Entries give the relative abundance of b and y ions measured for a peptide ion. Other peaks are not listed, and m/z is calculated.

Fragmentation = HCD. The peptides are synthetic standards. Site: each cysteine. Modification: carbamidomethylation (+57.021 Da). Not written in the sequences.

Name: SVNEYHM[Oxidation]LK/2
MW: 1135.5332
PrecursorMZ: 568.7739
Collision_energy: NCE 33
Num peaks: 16
147.113 187 y1
187.108 656 b2
260.197 94 y2
301.151 156 b3
354.181 62 y5 2+
407.232 375 y3
418.702 31 y6 2+
430.193 125 b4
475.724 468 y7 2+
525.258 125 y8 2+
544.291 562 y4
707.354 624 y5
730.315 62 b6
836.397 343 y6
877.351 62 b7
950.440 999 y7

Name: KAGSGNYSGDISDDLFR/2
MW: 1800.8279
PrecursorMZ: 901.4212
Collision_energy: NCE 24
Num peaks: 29
175.119 327 y1
200.139 115 b2
322.187 77 y2
344.193 77 b4
401.214 77 b5
435.271 692 y3
515.257 77 b6
550.298 845 y4
665.325 96 y5
678.321 269 b7
752.357 365 y6
765.353 250 b8
801.855 269 y15 2+
837.374 941 y16 2+
865.441 980 y7
937.401 788 b10
980.468 96 y8
1037.490 538 y9
1050.485 211 b11
1124.522 999 y10
1252.544 596 b13
1287.585 384 y11
1367.571 596 b14
1401.628 115 y12
1458.650 250 y13
1545.682 58 y14
1602.703 288 y15
1627.724 96 b16
1673.740 327 y16

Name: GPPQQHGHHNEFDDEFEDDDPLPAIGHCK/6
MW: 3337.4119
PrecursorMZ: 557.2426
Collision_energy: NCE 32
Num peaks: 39
147.113 70 y1
155.081 200 b2
252.134 20 b3
307.143 130 y2
307.658 10 y5 2+
331.516 80 y9 3+
380.193 20 b4
391.703 460 y7 2+
407.183 20 b11 3+
420.199 10 b8 2+
444.202 90 y3
448.245 70 y8 2+
488.728 10 b9 2+
494.548 30 b13 3+
496.771 220 y9 2+
501.224 240 y4
508.251 20 b5
532.891 100 b14 3+
545.750 30 b10 2+
554.284 90 y10 2+
575.905 30 b15 3+
610.271 100 b11 2+
611.798 40 y11 2+
614.308 140 y5
645.310 30 b6
669.311 100 y12 2+
683.805 70 b12 2+
685.345 130 y6
733.833 50 y13 2+
741.319 130 b13 2+
782.398 999 y7
798.832 559 b14 2+
807.367 10 y14 2+
839.391 30 b8
863.354 440 b15 2+
895.482 40 y8
936.888 50 b16 2+
976.450 20 b9
992.535 90 y9

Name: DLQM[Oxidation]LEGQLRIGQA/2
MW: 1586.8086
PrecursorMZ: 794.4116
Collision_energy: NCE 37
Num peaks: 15
218.114 40 y2
229.118 330 b2
275.135 20 y3
357.177 490 b3
388.219 60 y4
504.212 330 b4
544.320 350 y5
617.296 30 b5
657.404 250 y6
785.463 130 y7
842.484 999 y8
971.527 899 y9
1084.611 629 y10
1200.604 50 b10
1231.646 100 y11

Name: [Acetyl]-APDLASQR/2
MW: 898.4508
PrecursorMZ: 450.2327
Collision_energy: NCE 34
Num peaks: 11
175.119 200 y1
211.108 20 b2
303.178 40 y2
326.135 50 b3
390.210 370 y3
393.709 599 y7 2+
439.219 20 b4
461.247 719 y4
574.331 869 y5
689.358 999 y6
786.410 60 y7

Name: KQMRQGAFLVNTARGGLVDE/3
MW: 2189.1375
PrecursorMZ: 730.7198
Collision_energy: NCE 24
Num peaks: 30
148.060 150 y1
263.087 370 y2
362.156 50 y3
400.713 20 b7 2+
474.248 100 b8 2+
530.790 360 b9 2+
565.794 20 y11 2+
580.324 310 b10 2+
622.336 20 y12 2+
637.345 130 b11 2+
687.869 70 b12 2+
723.388 20 b13 2+
731.388 999 y14 2+
745.384 20 y7
800.420 20 b7
801.438 50 b14 2+
816.421 80 y8
858.460 50 b16 2+
901.979 20 y17 2+
915.002 270 b17 2+
917.469 80 y9
947.488 30 b8
964.536 480 b18 2+
967.499 40 y18 2+
1022.049 170 b19 2+
1031.512 290 y10
1060.572 50 b9
1130.580 80 y11
1159.641 30 b10
1243.664 20 y12

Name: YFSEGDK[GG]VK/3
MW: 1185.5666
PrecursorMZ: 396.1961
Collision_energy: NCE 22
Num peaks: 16
147.113 320 y1
244.663 50 y3 2+
246.181 330 y2
302.177 110 y4 2+
311.139 420 b2
330.687 50 y5 2+
398.171 70 b3
438.725 589 y7 2+
488.319 220 y3
512.259 420 y8 2+
527.214 60 b4
584.235 50 b5
603.346 320 y4
660.367 999 y5
789.410 240 y6
876.442 160 y7

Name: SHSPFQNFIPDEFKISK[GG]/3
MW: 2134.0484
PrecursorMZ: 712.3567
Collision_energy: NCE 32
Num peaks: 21
225.098 110 b2
261.156 120 y1
312.130 80 b3
342.659 70 b6 2+
348.188 130 y2
399.680 150 b7 2+
461.272 40 y3
473.214 180 b8 2+
529.756 20 b9 2+
539.282 280 y8 2+
556.251 110 b5
589.367 120 y4
684.310 150 b6
736.435 90 y5
798.353 609 b7
865.478 120 y6
945.421 519 b8
980.505 140 y7
1058.505 150 b9
1077.557 999 y8
1190.642 40 y9

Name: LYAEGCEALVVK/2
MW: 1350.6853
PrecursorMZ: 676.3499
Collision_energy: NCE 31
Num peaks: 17
147.113 320 y1
246.181 220 y2
277.155 769 b2
345.250 150 y3
348.192 240 b3
438.236 50 y8 2+
458.334 110 y4
477.234 40 b4
529.371 120 y5
538.276 100 y10 2+
619.808 80 y11 2+
658.413 80 y6
818.444 130 y7
875.466 599 y8
1004.508 410 y9
1075.545 999 y10
1238.609 100 y11

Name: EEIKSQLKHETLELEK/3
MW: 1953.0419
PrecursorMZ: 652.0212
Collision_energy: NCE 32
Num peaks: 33
147.113 808 y1
259.092 935 b2
276.155 468 y2
294.155 680 b5 2+
372.177 128 b3
389.239 298 y3
499.761 999 y8 2+
500.271 574 b4
518.282 106 y4
547.304 85 b9 2+
563.809 106 y9 2+
587.304 85 b5
611.825 42 b10 2+
620.351 85 y10 2+
631.366 128 y5
662.349 64 b11 2+
684.380 42 y11 2+
715.362 85 b6
718.891 319 b12 2+
727.896 872 y12 2+
732.414 404 y6
783.412 383 b13 2+
791.944 680 y13 2+
828.446 106 b7
839.954 170 b14 2+
848.486 893 y14 2+
861.456 574 y7
904.475 149 b15 2+
956.541 64 b8
998.515 574 y8
1126.610 106 y9
1239.694 42 y10
1436.774 21 b12

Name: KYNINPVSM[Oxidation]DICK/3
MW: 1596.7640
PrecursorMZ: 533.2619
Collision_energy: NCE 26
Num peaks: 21
136.074 120 imm(Y)
147.113 100 y1
292.166 20 b2
307.143 70 y2
317.171 20 b5 2+
341.649 20 y5 2+
365.698 190 b6 2+
385.165 140 y6 2+
406.208 70 b3
415.232 20 b7 2+
420.228 30 y3
483.225 549 y8 2+
519.293 20 b4
535.254 90 y4
633.336 999 b5
682.290 110 y5
730.388 120 b6
769.322 809 y6
829.457 100 b7
868.390 190 y7
965.443 320 y8

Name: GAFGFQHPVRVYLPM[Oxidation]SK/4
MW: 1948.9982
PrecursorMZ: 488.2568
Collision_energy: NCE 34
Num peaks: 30
129.066 290 b2
147.113 170 y1
234.145 230 y2
239.620 10 y4 2+
276.134 130 b3
333.156 70 b4
381.180 30 y3
402.562 20 y10 3+
448.248 110 y11 3+
478.233 360 y4
480.224 50 b5
490.934 20 y12 3+
505.279 30 y8 2+
539.957 110 y13 3+
554.813 50 y9 2+
558.964 639 y14 3+
591.317 70 y5
598.820 20 b11 2+
601.971 10 b16 3+
603.339 999 y10 2+
607.987 250 y15 3+
671.869 500 y11 2+
735.898 150 y12 2+
736.893 70 b13 2+
754.380 30 y6
809.432 50 y13 2+
837.943 100 y14 2+
853.449 20 y7
1009.550 10 y8
1205.671 70 y10